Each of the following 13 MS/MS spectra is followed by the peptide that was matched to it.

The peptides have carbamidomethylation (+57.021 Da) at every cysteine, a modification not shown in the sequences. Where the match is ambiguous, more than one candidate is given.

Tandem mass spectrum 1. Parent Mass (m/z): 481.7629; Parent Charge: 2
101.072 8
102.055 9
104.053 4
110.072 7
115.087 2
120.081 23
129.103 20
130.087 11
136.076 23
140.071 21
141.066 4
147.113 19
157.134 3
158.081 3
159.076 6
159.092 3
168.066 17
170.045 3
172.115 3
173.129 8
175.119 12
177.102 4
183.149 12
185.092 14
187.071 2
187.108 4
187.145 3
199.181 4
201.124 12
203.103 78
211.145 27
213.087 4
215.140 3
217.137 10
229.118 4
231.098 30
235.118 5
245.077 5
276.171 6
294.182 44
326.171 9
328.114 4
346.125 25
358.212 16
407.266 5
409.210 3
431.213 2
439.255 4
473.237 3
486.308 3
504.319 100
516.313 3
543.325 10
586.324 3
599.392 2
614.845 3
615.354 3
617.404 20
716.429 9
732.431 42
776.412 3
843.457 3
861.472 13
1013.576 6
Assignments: 147.113 -> y1 | 294.182 -> y2 | 407.266 -> y3 | 504.319 -> y4 | 617.404 -> y5 | 732.431 -> y6 | 861.472 -> y7 | 231.098 -> b2 | 346.125 -> b3 | 129.103 -> y1-18 | 130.087 -> y1-17 | 276.171 -> y2-18 | 486.308 -> y4-18 | 843.457 -> y7-18 | 213.087 -> b2-18 | 328.114 -> b3-18 | 203.103 -> a2 | 183.149 -> int IP-28 | 201.124 -> int DI-28 | 211.145 -> int IP | 229.118 -> int DI | 245.077 -> int ED | 326.171 -> int DIP | 358.212 -> int PLF | 439.255 -> int DIPL | 102.055 -> immonium E | 120.081 -> immonium F
Putative IDs:
1) TEDIPLFK	secure, 99%
PTMs: none
Theoretical neutral mass: 961.5120 Da
Explained intensity: 71%
Residues whose order the peaks leave open: none

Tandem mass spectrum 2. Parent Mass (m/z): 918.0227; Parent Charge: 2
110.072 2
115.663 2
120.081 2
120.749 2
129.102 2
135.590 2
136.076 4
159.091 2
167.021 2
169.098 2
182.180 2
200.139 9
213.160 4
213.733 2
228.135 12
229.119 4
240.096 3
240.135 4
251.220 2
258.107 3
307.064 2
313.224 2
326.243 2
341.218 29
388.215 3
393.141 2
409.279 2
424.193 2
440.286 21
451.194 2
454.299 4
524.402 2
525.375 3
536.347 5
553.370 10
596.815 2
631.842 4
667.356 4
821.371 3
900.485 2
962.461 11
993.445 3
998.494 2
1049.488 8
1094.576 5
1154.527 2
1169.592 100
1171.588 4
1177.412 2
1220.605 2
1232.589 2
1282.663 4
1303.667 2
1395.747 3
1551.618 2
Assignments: 900.485 -> y7 | 1169.592 -> y10 | 1282.663 -> y11 | 1395.747 -> y12 | 228.135 -> b2 | 341.218 -> b3 | 440.286 -> b4 | 553.370 -> b5 | 998.494 -> y8-17 | 536.347 -> b5-17 | 200.139 -> a2 | 313.224 -> a3 | 525.375 -> a5 | 213.160 -> int LV | 229.119 -> int EV | 326.243 -> int LLV
Putative IDs:
1) NLLVLIPGDEVQQQLR	probable, 90%
PTMs: none
Theoretical neutral mass: 1834.0312 Da
Explained intensity: 66%
Residues whose order the peaks leave open: N1-L2, P7-D9, E10-R16

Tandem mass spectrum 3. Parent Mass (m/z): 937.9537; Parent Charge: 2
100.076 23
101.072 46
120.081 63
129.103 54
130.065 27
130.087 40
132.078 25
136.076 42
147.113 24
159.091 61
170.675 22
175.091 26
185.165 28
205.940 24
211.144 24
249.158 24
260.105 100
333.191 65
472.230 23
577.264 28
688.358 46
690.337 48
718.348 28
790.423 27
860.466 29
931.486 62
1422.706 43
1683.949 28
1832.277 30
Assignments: 147.113 -> y1 | 333.191 -> y2 | 577.264 -> y4 | 690.337 -> y5 | 860.466 -> y7 | 931.486 -> y8 | 260.105 -> b3 | 129.103 -> y1-18 | 130.087 -> y1-17 | 175.091 -> a2 | 159.091 -> immonium W
Putative IDs:
1) AMGLNNDEVAAVLEDWK	probable, 90%
PTMs: none
Theoretical neutral mass: 1873.8880 Da
Explained intensity: 48%
Residues whose order the peaks leave open: A1-G3, L4-V9, A11-V12, E14-D15

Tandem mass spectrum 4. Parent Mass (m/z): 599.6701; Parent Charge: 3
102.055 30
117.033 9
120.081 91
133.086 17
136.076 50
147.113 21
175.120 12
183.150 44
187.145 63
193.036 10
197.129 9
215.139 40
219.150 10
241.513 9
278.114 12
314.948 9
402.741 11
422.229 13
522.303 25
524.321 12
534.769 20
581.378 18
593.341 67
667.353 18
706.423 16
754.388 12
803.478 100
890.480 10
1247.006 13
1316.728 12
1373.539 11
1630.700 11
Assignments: 175.120 -> y1 | 522.303 -> y4 | 593.341 -> y5 | 706.423 -> y6 | 803.478 -> y7 | 215.139 -> b2 | 197.129 -> b2-18 | 187.145 -> a2 | 278.114 -> int YN | 102.055 -> immonium E | 120.081 -> immonium F | 136.076 -> immonium Y
Putative IDs:
1) TLYNIFIEPIAAYIR	probable, 90%
PTMs: none
Theoretical neutral mass: 1795.9873 Da
Explained intensity: 64%
Residues whose order the peaks leave open: T1-L2, Y3-E8, A12-I14

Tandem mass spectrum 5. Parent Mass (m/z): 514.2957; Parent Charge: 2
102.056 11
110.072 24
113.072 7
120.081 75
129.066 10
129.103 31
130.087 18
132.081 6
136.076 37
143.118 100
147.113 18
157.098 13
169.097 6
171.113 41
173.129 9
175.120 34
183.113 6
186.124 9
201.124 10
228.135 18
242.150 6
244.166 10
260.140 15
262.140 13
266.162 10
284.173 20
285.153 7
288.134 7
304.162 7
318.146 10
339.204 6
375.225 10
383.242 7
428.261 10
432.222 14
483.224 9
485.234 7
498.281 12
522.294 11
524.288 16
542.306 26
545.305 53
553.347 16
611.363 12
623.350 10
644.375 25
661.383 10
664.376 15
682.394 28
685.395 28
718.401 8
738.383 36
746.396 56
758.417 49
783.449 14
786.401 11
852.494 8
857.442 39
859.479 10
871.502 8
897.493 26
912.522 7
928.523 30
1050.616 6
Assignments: 175.120 -> y1 | 304.162 -> y2 | 432.222 -> y3 | 545.305 -> y4 | 644.375 -> y5 | 758.417 -> y6 | 871.502 -> y7 | 928.523 -> y8 | 157.098 -> b2 | 129.103 -> a2 | 102.056 -> immonium E
Putative IDs:
1) VGLNVLQER	probable, 90%
PTMs: none
Theoretical neutral mass: 1026.5822 Da
Explained intensity: 23%
Residues whose order the peaks leave open: none

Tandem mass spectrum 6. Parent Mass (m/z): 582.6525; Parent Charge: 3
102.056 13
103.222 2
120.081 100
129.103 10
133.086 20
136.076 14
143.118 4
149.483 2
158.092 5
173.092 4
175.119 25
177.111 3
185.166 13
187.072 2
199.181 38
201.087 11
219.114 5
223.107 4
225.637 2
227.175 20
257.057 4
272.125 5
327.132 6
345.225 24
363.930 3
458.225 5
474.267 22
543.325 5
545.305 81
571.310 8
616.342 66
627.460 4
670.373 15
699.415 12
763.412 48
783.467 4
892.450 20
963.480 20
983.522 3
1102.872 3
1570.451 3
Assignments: 175.119 -> y1 | 345.225 -> y3 | 474.267 -> y4 | 545.305 -> y5 | 616.342 -> y6 | 763.412 -> y7 | 892.450 -> y8 | 963.480 -> y9 | 227.175 -> b2 | 670.373 -> b7 | 783.467 -> b8 | 158.092 -> y1-17 | 199.181 -> a2 | 173.092 -> int AE-28 | 187.072 -> int DA | 201.087 -> int AE | 219.114 -> int FA | 272.125 -> int AAE | 102.056 -> immonium E | 120.081 -> immonium F
Putative IDs:
1) LLVDASALAEFAAEAVR	secure, 99%
PTMs: none
Theoretical neutral mass: 1744.9359 Da
Explained intensity: 81%
Residues whose order the peaks leave open: V3-A7, A15-V16

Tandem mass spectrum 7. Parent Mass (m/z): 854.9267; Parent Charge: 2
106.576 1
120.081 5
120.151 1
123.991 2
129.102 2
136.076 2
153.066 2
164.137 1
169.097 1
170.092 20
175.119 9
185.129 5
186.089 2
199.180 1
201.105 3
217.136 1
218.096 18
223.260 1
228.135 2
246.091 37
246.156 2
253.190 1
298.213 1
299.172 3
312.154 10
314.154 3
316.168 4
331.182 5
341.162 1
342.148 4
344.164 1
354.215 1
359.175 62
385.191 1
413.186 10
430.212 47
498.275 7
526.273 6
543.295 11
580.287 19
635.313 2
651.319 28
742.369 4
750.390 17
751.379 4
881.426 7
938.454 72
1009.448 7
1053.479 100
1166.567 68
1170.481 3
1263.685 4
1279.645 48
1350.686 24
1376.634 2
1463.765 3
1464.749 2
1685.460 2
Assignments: 175.119 -> y1 | 246.156 -> y2 | 580.287 -> y5 | 651.319 -> y6 | 750.390 -> y7 | 881.426 -> y8 | 938.454 -> y9 | 1053.479 -> y10 | 1166.567 -> y11 | 1279.645 -> y12 | 1350.686 -> y13 | 1463.765 -> y14 | 246.091 -> b2 | 359.175 -> b3 | 430.212 -> b4 | 543.295 -> b5 | 341.162 -> b3-18 | 342.148 -> b3-17 | 413.186 -> b4-17 | 526.273 -> b5-17 | 218.096 -> a2 | 331.182 -> a3 | 185.129 -> int LA | 186.089 -> int NA | 228.135 -> int VAG | 298.213 -> int LAL | 316.168 -> int MLA | 136.076 -> immonium Y
Putative IDs:
1) NMLALIDGMVAGYNAR	secure, 99%
PTMs: none
Theoretical neutral mass: 1707.8436 Da
Explained intensity: 86%
Residues whose order the peaks leave open: N1-M2, G12-N14

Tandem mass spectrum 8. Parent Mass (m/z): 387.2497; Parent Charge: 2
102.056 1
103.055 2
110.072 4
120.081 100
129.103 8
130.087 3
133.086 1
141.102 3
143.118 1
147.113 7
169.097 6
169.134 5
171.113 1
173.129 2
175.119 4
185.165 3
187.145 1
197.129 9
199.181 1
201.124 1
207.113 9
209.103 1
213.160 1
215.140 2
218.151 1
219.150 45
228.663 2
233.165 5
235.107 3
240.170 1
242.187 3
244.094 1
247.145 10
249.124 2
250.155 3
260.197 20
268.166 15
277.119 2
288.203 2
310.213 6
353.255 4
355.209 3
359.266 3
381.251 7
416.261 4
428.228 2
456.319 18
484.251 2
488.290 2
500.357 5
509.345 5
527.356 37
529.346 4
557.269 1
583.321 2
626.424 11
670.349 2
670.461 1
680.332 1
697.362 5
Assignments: 147.113 -> y1 | 260.197 -> y2 | 359.266 -> y3 | 456.319 -> y4 | 228.663 -> y4^2+ | 527.356 -> y5 | 626.424 -> y6 | 247.145 -> b2 | 129.103 -> y1-18 | 130.087 -> y1-17 | 242.187 -> y2-18 | 219.150 -> a2 | 141.102 -> int AP-28 | 143.118 -> int VA-28 | 169.097 -> int AP | 169.134 -> int PV-28 | 171.113 -> int VA | 185.165 -> int VL-28 | 197.129 -> int PV | 213.160 -> int VL | 268.166 -> int VAP | 310.213 -> int PVL | 381.251 -> int APVL | 120.081 -> immonium F
Putative IDs:
1) FVAPVLK	secure, 99%
PTMs: none
Theoretical neutral mass: 772.4847 Da
Explained intensity: 78%
Residues whose order the peaks leave open: none

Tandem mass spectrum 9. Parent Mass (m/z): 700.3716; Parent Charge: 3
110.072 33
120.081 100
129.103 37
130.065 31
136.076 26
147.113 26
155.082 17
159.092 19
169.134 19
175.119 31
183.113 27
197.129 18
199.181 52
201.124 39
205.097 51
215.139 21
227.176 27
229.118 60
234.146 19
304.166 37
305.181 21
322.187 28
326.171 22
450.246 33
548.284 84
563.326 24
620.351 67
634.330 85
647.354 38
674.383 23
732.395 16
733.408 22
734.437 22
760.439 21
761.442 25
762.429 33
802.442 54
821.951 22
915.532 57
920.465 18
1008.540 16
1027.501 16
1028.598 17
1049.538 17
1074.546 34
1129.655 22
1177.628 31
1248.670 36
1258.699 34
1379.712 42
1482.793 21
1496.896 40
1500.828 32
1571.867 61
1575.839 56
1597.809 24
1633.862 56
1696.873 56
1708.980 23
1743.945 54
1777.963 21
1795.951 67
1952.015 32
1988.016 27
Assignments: 147.113 -> y1 | 234.146 -> y2 | 305.181 -> y3 | 761.442 -> y7 | 1482.793 -> y13 | 1597.809 -> y14 | 1696.873 -> y15 | 1795.951 -> y16 | 1952.015 -> y18 | 205.097 -> b2 | 304.166 -> b3 | 129.103 -> y1-18 | 201.124 -> y4-17^2+ | 322.187 -> y6-17^2+ | 110.072 -> immonium H | 120.081 -> immonium F
Putative IDs:
1) FGVVVDDHDQLLTLEIASK	secure, 99%
PTMs: none
Theoretical neutral mass: 2098.0946 Da
Explained intensity: 28%
Residues whose order the peaks leave open: D7-L12, T13-I16

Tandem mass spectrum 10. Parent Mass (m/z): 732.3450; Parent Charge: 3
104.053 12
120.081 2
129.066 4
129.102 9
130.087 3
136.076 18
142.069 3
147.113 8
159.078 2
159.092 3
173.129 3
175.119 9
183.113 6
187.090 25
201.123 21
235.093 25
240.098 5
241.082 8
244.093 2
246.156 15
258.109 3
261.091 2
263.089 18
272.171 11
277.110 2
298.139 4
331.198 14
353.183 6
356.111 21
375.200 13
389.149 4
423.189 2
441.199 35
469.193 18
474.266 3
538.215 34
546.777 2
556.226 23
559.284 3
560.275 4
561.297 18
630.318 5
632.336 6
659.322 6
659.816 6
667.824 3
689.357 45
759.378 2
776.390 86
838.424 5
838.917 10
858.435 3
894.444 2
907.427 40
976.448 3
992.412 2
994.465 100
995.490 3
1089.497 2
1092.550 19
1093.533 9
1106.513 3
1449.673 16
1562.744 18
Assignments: 147.113 -> y1 | 331.198 -> y3 | 559.284 -> y5 | 630.318 -> y6 | 858.435 -> y8 | 995.490 -> y9 | 1092.550 -> y10 | 546.777 -> y10^2+ | 667.824 -> y12^2+ | 1449.673 -> y13 | 1562.744 -> y14 | 838.424 -> y15^2+ | 263.089 -> b2 | 129.102 -> y1-18 | 130.087 -> y1-17 | 659.322 -> y12-17^2+ | 235.093 -> a2 | 104.053 -> immonium M
Putative IDs:
1) MMEQLLDQNPHDIANNPSK	secure, 99%
PTMs: none
Theoretical neutral mass: 2194.0147 Da
Explained intensity: 21%
Residues whose order the peaks leave open: E3-Q4, Q8-N9, D12-I13, P17-S18

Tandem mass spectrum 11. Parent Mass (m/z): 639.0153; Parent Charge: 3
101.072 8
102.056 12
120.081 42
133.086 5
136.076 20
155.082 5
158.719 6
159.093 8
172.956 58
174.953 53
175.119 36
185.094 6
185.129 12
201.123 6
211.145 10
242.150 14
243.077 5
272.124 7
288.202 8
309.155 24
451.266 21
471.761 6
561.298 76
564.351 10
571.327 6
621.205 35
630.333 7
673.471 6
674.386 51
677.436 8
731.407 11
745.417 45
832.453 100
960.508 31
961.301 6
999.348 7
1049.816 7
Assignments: 175.119 -> y1 | 288.202 -> y2 | 561.298 -> y5 | 674.386 -> y6 | 745.417 -> y7 | 832.453 -> y8 | 960.508 -> y9 | 272.124 -> b3 | 102.056 -> a1 | 185.129 -> int IA | 201.123 -> int SL | 242.150 -> int LQ | 101.072 -> immonium Q
Putative IDs:
1) EAAMIALAALQSALGESLR	probable, 90%
PTMs: none
Theoretical neutral mass: 1914.0244 Da
Explained intensity: 52%
Residues whose order the peaks leave open: E1-A3, M4-L10, G15-S17

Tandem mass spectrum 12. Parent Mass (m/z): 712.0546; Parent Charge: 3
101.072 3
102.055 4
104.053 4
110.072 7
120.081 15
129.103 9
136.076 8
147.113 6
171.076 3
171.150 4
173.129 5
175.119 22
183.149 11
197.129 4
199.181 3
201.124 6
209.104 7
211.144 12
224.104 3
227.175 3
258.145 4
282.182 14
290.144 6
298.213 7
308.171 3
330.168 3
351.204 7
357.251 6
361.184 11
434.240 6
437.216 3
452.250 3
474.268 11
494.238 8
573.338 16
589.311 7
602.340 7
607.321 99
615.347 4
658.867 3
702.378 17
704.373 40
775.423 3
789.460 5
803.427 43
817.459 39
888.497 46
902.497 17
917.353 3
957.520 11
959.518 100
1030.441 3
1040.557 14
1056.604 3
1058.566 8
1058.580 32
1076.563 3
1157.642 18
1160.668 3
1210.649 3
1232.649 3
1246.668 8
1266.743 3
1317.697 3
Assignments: 175.119 -> y1 | 290.144 -> y2 | 361.184 -> y3 | 474.268 -> y4 | 573.338 -> y5 | 702.378 -> y6 | 803.427 -> y7 | 902.497 -> y8 | 959.518 -> y9 | 1058.580 -> y10 | 1246.668 -> y12 | 1317.697 -> y13 | 209.104 -> b2 | 308.171 -> b3 | 437.216 -> b4 | 494.238 -> b5 | 607.321 -> b6 | 704.373 -> b7 | 817.459 -> b8 | 888.497 -> b9 | 589.311 -> b6-18 | 957.520 -> b10-18 | 1058.566 -> b11-18 | 1157.642 -> b12-18 | 789.460 -> a8 | 173.129 -> int TV-28 | 183.149 -> int IP-28 | 201.124 -> int TV | 211.144 -> int IP | 258.145 -> int TVG | 282.182 -> int PLA | 330.168 -> int VTE | 102.055 -> immonium E | 110.072 -> immonium H
Putative IDs:
1) HAVEGIPLASTVGVTEVLADR	secure, 99%
PTMs: none
Theoretical neutral mass: 2133.1430 Da
Explained intensity: 81%
Residues whose order the peaks leave open: H1-A2, S10-T11

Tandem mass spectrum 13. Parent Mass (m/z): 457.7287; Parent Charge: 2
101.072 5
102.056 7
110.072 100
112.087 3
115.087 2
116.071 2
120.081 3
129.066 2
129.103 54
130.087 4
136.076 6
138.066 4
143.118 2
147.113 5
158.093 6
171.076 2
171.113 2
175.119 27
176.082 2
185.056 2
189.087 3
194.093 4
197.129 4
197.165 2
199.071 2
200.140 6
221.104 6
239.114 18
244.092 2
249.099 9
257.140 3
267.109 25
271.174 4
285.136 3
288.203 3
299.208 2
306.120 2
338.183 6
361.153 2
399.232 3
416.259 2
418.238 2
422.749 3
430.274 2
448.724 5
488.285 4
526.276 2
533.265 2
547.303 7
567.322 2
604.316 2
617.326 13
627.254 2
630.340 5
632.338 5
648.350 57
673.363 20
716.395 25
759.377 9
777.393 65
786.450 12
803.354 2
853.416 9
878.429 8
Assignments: 175.119 -> y1 | 288.203 -> y2 | 416.259 -> y3 | 547.303 -> y4 | 648.350 -> y5 | 777.393 -> y6 | 267.109 -> b2 | 627.254 -> b5 | 158.093 -> y1-17 | 271.174 -> y2-17 | 399.232 -> y3-17 | 630.340 -> y5-18 | 759.377 -> y6-18 | 249.099 -> b2-18 | 239.114 -> a2 | 448.724 -> parent-18^2+ | 361.153 -> int TMQ | 101.072 -> immonium Q | 102.056 -> immonium E | 110.072 -> immonium H | 112.087 -> immonium R-17
Putative IDs:
1) HETMQLR	secure, 99%
PTMs: none
Theoretical neutral mass: 913.4440 Da
Explained intensity: 59%
Residues whose order the peaks leave open: none

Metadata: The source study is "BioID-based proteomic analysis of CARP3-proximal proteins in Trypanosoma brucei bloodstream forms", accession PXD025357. This sample is of Trypanosoma brucei origin. Digested with trypsin. Acquisition instrument: Q Exactive. Charge deconvolution was applied to those fragments whose charge was readable.